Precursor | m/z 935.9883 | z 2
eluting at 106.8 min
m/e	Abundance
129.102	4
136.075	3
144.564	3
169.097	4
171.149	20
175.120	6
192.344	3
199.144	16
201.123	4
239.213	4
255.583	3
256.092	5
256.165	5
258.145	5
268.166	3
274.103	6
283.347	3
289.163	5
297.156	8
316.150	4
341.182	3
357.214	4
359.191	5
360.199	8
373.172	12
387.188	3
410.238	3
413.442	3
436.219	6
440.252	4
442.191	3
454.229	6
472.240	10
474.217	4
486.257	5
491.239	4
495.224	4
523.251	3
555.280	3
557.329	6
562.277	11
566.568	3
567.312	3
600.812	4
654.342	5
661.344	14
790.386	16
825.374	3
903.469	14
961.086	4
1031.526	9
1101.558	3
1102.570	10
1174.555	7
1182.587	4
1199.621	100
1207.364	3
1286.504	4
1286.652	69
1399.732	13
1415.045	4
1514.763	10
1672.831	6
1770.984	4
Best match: VVGTDISPAQLEVAMANR, firm
Modified residues: none
Molecular formula: C79H135N23O27S
Calculated monoisotopic mass: 1869.9618 Da
Mass error: +0.1 ppm
Bond coverage: 16 of 17
Source protein: Si:ch211-93g23.2 (A0A8C4IUB3)
Residues: 65-82
Protein's organism: Dicentrarchus labrax
Ion assignments: internal-PA = 169.097, a2 = 171.149, y1 = 175.120, b2 = 199.144, internal-IS = 201.123, internal-GTD-H2O = 256.092, b3 = 256.165, internal-VGT = 258.145, internal-GTD = 274.103, y2 = 289.163, internal-PAQ = 297.156, internal-DIS = 316.150, b4 = 357.214, y3 = 360.199, internal-VGTD = 373.172, internal-GTDI = 387.188, internal-PAQL = 410.238, b5-H2O = 454.229, b5 = 472.240, y4-NH3 = 474.217, y4 = 491.239, y5 = 562.277, b6-H2O = 567.312, b7-H2O = 654.342, y6 = 661.344, y7 = 790.386, y8 = 903.469, y9 = 1031.526, y10 = 1102.570, y11-NH3 = 1182.587, y11 = 1199.621, y12 = 1286.652, y13 = 1399.732, y14 = 1514.763, y16 = 1672.831

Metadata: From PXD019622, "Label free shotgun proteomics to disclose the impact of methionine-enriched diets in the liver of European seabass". Sample source (organism): Dicentrarchus labrax. Experimental condition: material: liver; time: 85 days of feeding. Protease used: trypsin. Analysis was carried out on Q Exactive.